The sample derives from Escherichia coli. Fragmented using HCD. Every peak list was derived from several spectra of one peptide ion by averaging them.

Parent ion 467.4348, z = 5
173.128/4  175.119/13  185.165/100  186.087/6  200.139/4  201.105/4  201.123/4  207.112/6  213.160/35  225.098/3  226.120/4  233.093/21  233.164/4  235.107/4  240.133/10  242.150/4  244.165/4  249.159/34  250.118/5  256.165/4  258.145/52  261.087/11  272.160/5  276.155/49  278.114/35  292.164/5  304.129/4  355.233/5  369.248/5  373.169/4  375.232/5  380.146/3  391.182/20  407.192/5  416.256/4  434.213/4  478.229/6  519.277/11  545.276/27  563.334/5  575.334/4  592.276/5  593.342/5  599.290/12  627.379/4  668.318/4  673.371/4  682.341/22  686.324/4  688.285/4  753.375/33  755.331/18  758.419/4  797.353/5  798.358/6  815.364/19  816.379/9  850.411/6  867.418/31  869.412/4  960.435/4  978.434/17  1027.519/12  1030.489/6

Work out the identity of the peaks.
276.16 -> y2 +EK | 391.18 -> y3 +D | 519.28 -> y4 +K | 682.34 -> y5 +Y | 753.38 -> y6 +A | 867.42 -> y7 +N | 434.21 -> y7²⁺ | 1030.49 -> y8 +Y | 213.16 -> b2 +VI | 593.34 -> b5 +KN[Deamidated]H | 1027.52 -> b9 | 258.15 -> y2-H2O | 373.17 -> y3-H2O | 575.33 -> b5-H2O | 185.17 -> a2 | 186.09 -> internal NA | 207.11 -> internal AY-CO | 235.11 -> internal AY | 250.12 -> internal YN-CO | 278.11 -> internal YN | 292.16 -> internal YK | 380.15 -> internal SEY | 407.19 -> internal YKD | 478.23 -> internal AYKD

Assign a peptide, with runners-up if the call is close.
* VIKN[Deamidated]HFASEYIYNAYKDEK [99%]

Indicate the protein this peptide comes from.
Bifunctional aldehyde-alcohol dehydrogenase AdhE (adhE, P0A9Q7), residues 66 to 84.

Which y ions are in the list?
y2, y3, y4, y5, y6, y7 and y8.